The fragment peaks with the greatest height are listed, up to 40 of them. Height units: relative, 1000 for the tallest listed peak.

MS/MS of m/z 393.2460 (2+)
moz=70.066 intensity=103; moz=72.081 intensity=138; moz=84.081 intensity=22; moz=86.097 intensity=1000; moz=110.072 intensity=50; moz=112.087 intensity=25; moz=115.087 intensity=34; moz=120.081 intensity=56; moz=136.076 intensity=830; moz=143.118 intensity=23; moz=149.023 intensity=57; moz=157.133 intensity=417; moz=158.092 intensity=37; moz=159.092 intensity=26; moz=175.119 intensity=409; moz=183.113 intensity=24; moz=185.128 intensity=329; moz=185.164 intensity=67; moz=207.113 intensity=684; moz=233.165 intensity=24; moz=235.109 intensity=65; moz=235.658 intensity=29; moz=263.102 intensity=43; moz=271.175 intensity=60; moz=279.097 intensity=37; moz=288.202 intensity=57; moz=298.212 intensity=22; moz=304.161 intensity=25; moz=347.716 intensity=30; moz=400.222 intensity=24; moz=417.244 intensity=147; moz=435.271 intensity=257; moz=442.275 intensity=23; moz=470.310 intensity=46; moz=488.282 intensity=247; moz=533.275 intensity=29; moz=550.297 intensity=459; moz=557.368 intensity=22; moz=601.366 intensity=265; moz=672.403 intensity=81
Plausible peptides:
1. ALLAELR	0.55
2. LALAIER	0.25
3. other	0.20
Fragment ions for the leading candidate: y1 +R = 175.119 | y2 +L = 288.202 | y3 +E = 417.244 | y4 +A = 488.282 | y5 +L = 601.366 | b2 +AL = 185.128 | b3 +L = 298.212 | y1-NH3 = 158.092 | y2-NH3 = 271.175 | y3-NH3 = 400.222 | a2 = 157.133 | imm(L/I) = 86.097 | imm(R-NH3) = 112.087

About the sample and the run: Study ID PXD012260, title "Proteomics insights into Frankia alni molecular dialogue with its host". In terms of species, the sample is from Frankia alni ACN14a. Conditions of this sample: strain: ACN14a. Digestion was done with trypsin. Analysis was carried out on Q Exactive.